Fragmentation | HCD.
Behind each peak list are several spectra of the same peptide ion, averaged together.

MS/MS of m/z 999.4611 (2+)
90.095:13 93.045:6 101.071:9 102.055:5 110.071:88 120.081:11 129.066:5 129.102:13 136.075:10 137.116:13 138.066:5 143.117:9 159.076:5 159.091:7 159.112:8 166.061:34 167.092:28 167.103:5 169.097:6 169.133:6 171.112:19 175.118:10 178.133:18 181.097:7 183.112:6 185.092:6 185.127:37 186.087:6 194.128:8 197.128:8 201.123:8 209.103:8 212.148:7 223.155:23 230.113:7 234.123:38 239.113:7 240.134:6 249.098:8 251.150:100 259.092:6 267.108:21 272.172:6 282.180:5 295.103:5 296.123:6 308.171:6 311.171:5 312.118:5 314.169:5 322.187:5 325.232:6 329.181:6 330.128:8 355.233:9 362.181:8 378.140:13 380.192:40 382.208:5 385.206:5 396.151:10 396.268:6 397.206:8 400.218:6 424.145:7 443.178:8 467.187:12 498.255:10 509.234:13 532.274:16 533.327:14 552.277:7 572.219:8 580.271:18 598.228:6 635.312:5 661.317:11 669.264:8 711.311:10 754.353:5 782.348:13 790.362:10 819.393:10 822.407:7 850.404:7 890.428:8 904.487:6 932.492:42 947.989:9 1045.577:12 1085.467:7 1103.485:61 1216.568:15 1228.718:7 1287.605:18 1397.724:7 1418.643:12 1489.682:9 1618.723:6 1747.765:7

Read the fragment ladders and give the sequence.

The precursor m/z of 999.4611 at charge 2+ translates to a neutral mass of 1996.908 Da.

y ladder (C-terminus first), start = water + proton (19.018):
y1 185.127: +166.109 = R(+10.01)
y2 314.169: +129.042 = E
y3 385.206: +71.037 = A
y4 532.274: +147.068 = F
y5 661.317: +129.043 = E
y6 790.362: +129.045 = E
y(n) 1103.485: +313.123 = residues left unassigned
y(n) 1216.568: +113.083 = L/I
y(n) 1287.605: +71.037 = A
y(n) 1418.643: +131.038 = M
y(n) 1489.682: +71.039 = A
y(n) 1618.723: +129.041 = E
y(n) 1747.765: +129.042 = E
Intact peptide (MH+) less the final y ion: 250.15 = perhaps H + L/I (order unknown)

The b-ion series, read from the N-terminus, with a start of 1.007 (one proton):
b2 251.150: +250.143 = perhaps H + L/I (order unknown)
b3 380.192: +129.042 = E
b4 509.234: +129.042 = E
b5 580.271: +71.037 = A
b6 711.311: +131.040 = M
b7 782.348: +71.037 = A

Sequence with mass gaps: {250.143}EEAMAL{313.123}EEFAER(+10.01). Mass does not tell L from I, so L stands for either.

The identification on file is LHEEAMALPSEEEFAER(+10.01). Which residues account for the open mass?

Gap 250.143 -> LH (250.143)
Gap 313.123 -> PSE (313.127)
The whole peptide comes to 1996.908 Da, against 1996.908 measured.

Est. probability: 0.99
Interpreted peaks:
102.055 → imm(E)
110.071 → imm(H)
120.081 → imm(F)
185.092 → int. PS
185.127 → y1
223.155 → a2
239.113 → int. HE-CO
249.098 → int. HE-H2O
251.150 → b2
259.092 → int. EE
267.108 → int. HE
282.180 → int. ALP
312.118 → int. EEA-H2O
314.169 → y2
330.128 → int. EEA
362.181 → b3-H2O
378.140 → int. HEE-H2O
380.192 → b3
385.206 → y3
396.151 → int. HEE
443.178 → int. PSEE
467.187 → int. HEEA
509.234 → b4
532.274 → y4
552.277 → a5
572.219 → int. PSEEE
580.271 → b5
661.317 → y5
711.311 → b6
754.353 → a7
782.348 → b7
790.362 → y6
1085.467 → y9-H2O
1103.485 → y9
1216.568 → y10
1287.605 → y11
1418.643 → y12
1489.682 → y13
1618.723 → y14
1747.765 → y15